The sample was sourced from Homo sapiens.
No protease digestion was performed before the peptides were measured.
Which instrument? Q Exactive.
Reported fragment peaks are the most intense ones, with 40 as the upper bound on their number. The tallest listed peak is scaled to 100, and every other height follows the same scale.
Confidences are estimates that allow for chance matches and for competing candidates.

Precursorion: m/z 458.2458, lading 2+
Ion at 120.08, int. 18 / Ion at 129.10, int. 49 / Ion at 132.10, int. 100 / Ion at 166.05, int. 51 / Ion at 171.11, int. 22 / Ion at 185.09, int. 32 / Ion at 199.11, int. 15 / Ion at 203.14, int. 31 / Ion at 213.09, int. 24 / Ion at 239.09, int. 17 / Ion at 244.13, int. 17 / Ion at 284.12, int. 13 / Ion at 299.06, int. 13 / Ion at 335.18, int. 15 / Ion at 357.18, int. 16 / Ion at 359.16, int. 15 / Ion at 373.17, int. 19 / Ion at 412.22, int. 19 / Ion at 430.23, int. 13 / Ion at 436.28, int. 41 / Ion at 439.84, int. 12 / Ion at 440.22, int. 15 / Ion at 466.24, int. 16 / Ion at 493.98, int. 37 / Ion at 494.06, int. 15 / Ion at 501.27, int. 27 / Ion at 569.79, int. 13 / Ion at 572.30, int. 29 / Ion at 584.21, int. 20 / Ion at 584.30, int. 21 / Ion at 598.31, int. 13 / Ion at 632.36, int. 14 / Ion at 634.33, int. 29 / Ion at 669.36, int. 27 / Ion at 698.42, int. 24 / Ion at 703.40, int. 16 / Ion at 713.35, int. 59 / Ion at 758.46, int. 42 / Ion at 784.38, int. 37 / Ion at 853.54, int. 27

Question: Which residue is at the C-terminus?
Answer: Leucine or isoleucine [L/I].

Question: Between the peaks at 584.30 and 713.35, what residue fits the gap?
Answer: Here the gap is 129.05, a match for glutamate (E) with its residue mass of 129.04.

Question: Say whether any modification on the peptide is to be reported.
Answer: No reportable modification.

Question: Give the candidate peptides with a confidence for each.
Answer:
1. DPAKTAEAL - 99%

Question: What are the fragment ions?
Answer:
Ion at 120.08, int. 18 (none) / Ion at 129.10, int. 49 (none) / Ion at 132.10, int. 100 (y1) / Ion at 166.05, int. 51 (none) / Ion at 171.11, int. 22 (none) / Ion at 185.09, int. 32 (a2) / Ion at 199.11, int. 15 (none) / Ion at 203.14, int. 31 (y2) / Ion at 213.09, int. 24 (b2) / Ion at 239.09, int. 17 (none) / Ion at 244.13, int. 17 (none) / Ion at 284.12, int. 13 (b3) / Ion at 299.06, int. 13 (none) / Ion at 335.18, int. 15 (none) / Ion at 357.18, int. 16 (b7(2+)) / Ion at 359.16, int. 15 (none) / Ion at 373.17, int. 19 (int TAEA) / Ion at 412.22, int. 19 (b4) / Ion at 430.23, int. 13 (int KTAE) / Ion at 436.28, int. 41 (none) / Ion at 439.84, int. 12 (none) / Ion at 440.22, int. 15 (none) / Ion at 466.24, int. 16 (none) / Ion at 493.98, int. 37 (none) / Ion at 494.06, int. 15 (none) / Ion at 501.27, int. 27 (none) / Ion at 569.79, int. 13 (none) / Ion at 572.30, int. 29 (none) / Ion at 584.21, int. 20 (none) / Ion at 584.30, int. 21 (b6) / Ion at 598.31, int. 13 (none) / Ion at 632.36, int. 14 (y6) / Ion at 634.33, int. 29 (none) / Ion at 669.36, int. 27 (none) / Ion at 698.42, int. 24 (none) / Ion at 703.40, int. 16 (y7) / Ion at 713.35, int. 59 (b7) / Ion at 758.46, int. 42 (none) / Ion at 784.38, int. 37 (b8) / Ion at 853.54, int. 27 (none)

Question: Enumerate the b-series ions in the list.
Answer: b2, b3, b4, b6, b7 and b8.